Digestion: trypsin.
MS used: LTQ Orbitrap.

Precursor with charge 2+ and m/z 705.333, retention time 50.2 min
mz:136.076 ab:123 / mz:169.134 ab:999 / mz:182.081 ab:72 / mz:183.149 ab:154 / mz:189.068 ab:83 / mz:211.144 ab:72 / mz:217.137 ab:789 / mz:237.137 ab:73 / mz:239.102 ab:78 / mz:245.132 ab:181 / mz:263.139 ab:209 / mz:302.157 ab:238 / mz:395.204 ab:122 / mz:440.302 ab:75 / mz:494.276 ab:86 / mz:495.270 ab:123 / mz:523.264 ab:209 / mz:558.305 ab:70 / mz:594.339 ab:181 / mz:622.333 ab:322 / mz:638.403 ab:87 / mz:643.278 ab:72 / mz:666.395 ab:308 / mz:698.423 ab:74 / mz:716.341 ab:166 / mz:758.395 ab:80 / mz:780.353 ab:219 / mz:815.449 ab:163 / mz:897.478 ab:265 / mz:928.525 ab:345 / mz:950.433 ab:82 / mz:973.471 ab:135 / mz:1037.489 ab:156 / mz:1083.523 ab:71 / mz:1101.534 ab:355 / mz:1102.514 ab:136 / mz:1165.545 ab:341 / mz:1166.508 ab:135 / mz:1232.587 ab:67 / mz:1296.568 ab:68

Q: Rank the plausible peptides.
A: LMGASGIHVGTM[Oxidation]GY (firm, 99%)

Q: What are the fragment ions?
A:
  182.081 y1+
  239.102 y2+
  643.278 y6+
  950.433 y9+
  1037.489 y10+
  1165.545 y12+
  1296.568 y13+
  245.132 b2+
  302.157 b3+
  716.341 y7-CH4SO+
  973.471 y10-CH4SO+
  1101.534 y12-CH4SO+
  217.137 a2+
  395.204 internal-SGIH
  136.076 imm Y

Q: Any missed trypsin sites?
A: No missed sites.

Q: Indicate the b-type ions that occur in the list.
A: b2 and b3.

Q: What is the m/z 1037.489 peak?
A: Identity of m/z 1037.489: y10+ - the last 10 residues (SGIHVGTMGY), charge 1+.

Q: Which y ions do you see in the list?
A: y1, y2, y6, y9, y10, y12 and y13.